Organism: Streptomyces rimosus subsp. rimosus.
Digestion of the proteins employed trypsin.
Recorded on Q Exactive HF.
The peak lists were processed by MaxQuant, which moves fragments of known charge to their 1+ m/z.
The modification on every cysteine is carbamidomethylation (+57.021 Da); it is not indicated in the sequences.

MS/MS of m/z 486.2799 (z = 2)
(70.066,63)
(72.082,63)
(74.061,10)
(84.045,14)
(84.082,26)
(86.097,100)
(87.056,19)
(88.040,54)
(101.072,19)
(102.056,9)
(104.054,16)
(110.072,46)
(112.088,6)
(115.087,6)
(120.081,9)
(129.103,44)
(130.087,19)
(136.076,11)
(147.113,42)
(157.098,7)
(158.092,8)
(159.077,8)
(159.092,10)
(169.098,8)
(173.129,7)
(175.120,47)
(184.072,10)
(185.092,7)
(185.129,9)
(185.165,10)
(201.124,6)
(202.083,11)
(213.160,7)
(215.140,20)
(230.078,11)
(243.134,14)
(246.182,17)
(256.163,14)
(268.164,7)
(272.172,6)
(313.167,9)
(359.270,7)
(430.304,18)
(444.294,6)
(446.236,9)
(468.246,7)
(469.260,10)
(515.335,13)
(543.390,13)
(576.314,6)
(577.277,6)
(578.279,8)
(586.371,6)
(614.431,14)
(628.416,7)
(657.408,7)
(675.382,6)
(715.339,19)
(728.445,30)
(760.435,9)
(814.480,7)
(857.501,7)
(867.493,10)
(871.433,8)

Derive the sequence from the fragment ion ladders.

Precursor m/z 486.2799, charge 2+, neutral mass 970.545 Da.

y ions in order from the C-terminus, measured from water plus a proton (19.018):
y1 147.113: +128.095 = K
y2 246.182: +99.069 = V
y3 359.270: +113.088 = L/I
y4 430.304: +71.034 = A
y5 543.390: +113.086 = L/I
y6 614.431: +71.041 = A
y8 857.501: +243.070 = possibly D + Q, or E + N (order not shown)
The last y ion falls 114.05 short of MH+, which corresponds to N

Reading, N- to C-terminus: N[243.070 Da]ALALVK (unresolved stretches are given as masses). Any L could be I.

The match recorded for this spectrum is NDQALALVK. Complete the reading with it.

The gap of 243.070 is DQ, calculated 243.086.
Whole peptide: calculated 970.545 Da, measured 970.545.

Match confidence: 99%
Fragment annotation:
72.082 → immonium V
84.045 → immonium Q-NH3
84.082 → immonium K-NH3
86.097 → immonium L/I
87.056 → a1
88.040 → immonium D
101.072 → immonium Q
129.103 → y1-H2O
130.087 → y1-NH3
147.113 → y1
202.083 → a2
230.078 → b2
246.182 → y2
359.270 → y3
430.304 → y4
543.390 → y5
614.431 → y6
857.501 → y8